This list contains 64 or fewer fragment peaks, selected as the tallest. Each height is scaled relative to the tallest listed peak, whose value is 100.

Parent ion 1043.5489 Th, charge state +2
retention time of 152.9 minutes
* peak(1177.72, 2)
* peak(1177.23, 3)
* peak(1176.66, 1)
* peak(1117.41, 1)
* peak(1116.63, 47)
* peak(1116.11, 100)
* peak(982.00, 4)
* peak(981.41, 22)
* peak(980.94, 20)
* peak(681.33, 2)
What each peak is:
- 1116.63: b6
Call: [+304.2054]-MYEQEMIAIEAAINR
Match confidence: 60%

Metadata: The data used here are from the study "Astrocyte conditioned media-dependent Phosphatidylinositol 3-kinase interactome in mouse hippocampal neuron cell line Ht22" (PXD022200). Species: Mus musculus. The study asks which proteins bind neuronal PI3K in response to astrocyte-secreted signals. Proteins were digested with trypsin. Peptides were fragmented with CID and the spectra were recorded on Orbitrap Fusion. Fragment tolerance: 0.5 m/z.